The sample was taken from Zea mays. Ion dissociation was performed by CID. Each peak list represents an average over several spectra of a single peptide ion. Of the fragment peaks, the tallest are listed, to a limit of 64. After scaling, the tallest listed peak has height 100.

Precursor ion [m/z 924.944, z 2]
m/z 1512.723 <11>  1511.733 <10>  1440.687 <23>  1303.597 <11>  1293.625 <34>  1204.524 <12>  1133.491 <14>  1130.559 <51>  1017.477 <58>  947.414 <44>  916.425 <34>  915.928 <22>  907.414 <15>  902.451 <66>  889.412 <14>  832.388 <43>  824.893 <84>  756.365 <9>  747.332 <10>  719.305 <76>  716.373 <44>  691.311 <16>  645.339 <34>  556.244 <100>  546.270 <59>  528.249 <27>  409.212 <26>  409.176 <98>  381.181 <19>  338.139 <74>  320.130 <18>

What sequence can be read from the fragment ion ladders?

The precursor is at m/z 924.944, its charge is 2+, and its neutral mass is 1847.873 Da.

Start at 19.018 (water plus a proton) and follow the y series from the C-terminus:
y ion 409.212: +390.194 = residues left unassigned
y ion 546.270: +137.058 = H
y ion 645.339: +99.069 = V
y ion 716.373: +71.034 = A
y ion 902.451: +186.078 = W
y ion 1017.477: +115.026 = D
y ion 1130.559: +113.082 = L/I
y ion 1293.625: +163.066 = Y
y ion 1511.733: +218.108 = possibly A + F (order not shown)
Intact peptide (MH+) less the final y ion: 337.15 = residues left unassigned

b ladder as read from the N-terminus, with a proton (1.007) as the base:
b ion 338.139: +337.132 = residues left unassigned
b ion 409.176: +71.037 = A
b ion 556.244: +147.068 = F
b ion 719.305: +163.061 = Y
b ion 832.388: +113.083 = L/I
b ion 947.414: +115.026 = D
b ion 1133.491: +186.077 = W
b ion 1204.524: +71.033 = A
b ion 1303.597: +99.073 = V

Reading, N- to C-terminus: [337.132 Da]AFYLDWAVH[390.194 Da] (unresolved stretches are given as masses). L = Leu or Ile.

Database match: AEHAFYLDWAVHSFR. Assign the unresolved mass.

- AEH: calculated 337.139, observed 337.132
- SFR: calculated 390.202, observed 390.194
The peptide's calculated mass is 1847.874 Da.

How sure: very strong
Peak annotations: 320.13 b3-H2O, 338.14 b3, 381.18 a4, 409.18 b4, 409.21 y3, 528.25 a5, 546.27 y4, 556.24 b5, 645.34 y5, 691.31 a6, 716.37 y6, 719.31 b6, 756.37 y12²⁺, 824.89 y13²⁺, 832.39 b7, 889.41 y14²⁺, 902.45 y7, 915.93 precursor-H2O²⁺, 916.43 precursor-NH3²⁺, 947.41 b8, 1017.48 y8, 1130.56 y9, 1133.49 b9, 1204.52 b10, 1293.63 y10, 1303.60 b11, 1511.73 y12, 1512.72 y12 13C